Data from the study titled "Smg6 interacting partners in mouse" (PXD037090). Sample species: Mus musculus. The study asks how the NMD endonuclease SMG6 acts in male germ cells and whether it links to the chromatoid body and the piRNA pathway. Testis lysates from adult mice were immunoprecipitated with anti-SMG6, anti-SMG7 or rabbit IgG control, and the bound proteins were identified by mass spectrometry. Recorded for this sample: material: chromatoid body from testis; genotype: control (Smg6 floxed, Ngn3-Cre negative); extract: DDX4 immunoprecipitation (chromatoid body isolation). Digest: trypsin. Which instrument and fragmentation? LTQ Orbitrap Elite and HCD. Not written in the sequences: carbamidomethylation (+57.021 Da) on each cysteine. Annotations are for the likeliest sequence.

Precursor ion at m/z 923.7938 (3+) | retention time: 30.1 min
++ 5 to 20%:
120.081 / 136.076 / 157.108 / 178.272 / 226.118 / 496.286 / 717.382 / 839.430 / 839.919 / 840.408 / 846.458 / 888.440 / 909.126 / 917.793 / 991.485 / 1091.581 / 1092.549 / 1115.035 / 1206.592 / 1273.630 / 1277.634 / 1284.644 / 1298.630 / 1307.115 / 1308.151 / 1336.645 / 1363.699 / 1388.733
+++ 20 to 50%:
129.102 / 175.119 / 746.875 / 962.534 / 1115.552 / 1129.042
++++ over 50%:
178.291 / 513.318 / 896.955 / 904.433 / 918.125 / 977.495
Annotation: immonium F = 120.081; immonium Y = 136.076; y1-18 = 157.108; y1 = 175.119; internal PQ = 226.118; y4-17 = 496.286; y4 = 513.318; b12^2 = 717.382; y12^2 = 746.875; b14^2 = 839.430; y14^2 = 839.919; y7 = 846.458; b15-17^2 = 888.440; b15^2 = 896.955; y15^2 = 904.433; parent-18^3 = 917.793; parent-17^3 = 918.125; b8 = 962.534; y8 = 977.495; b9 = 1091.581; y19-18^2 = 1115.552; b19^2 = 1129.042; b11 = 1277.634; y22-17^2 = 1298.630; y22^2 = 1307.115; y11 = 1336.645
Call: RTTYLVLDEADRMLDMGFEPQIR (90%)
Mods: none | Elemental formula: C120H193N33O38S2 | Calculated monoisotopic mass: 2768.3626 Da | Mass error: -1.1 ppm | Intensity explained: 73% | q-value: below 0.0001 | Taxon: Mus musculus | Residues the ladder does not order: T2-D8, A10-D11, M13-L14, G17-E19, P20-I22